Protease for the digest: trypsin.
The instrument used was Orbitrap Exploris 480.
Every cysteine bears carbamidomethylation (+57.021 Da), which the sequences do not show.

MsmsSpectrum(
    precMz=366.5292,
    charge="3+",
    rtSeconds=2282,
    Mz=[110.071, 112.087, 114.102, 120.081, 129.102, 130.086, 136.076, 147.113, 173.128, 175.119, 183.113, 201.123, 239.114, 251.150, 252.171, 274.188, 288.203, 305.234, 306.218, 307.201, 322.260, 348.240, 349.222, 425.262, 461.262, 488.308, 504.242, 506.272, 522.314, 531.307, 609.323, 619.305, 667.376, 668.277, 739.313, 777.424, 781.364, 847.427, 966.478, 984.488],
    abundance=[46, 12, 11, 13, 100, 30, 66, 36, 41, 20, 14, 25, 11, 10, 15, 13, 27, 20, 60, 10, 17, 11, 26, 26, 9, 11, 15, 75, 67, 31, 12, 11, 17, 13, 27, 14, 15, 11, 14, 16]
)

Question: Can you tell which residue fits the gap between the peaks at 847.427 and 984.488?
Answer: The two peaks differ by 137.061; this matches histidine (H), residue mass 137.059.

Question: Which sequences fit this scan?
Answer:
1) LHTHYEAVK 99%

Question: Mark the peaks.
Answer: immonium H (110.071) | y1-18 (129.102) | y1-17 (130.086) | immonium Y (136.076) | y1 (147.113) | b2 (251.150) | y5 (609.323) | b6 (781.364) | y7 (847.427) | y8-18 (966.478) | y8 (984.488)

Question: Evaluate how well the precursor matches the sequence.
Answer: The calculated m/z equals 366.5295; accordingly, the error equals -0.7 ppm.

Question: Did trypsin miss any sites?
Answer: None.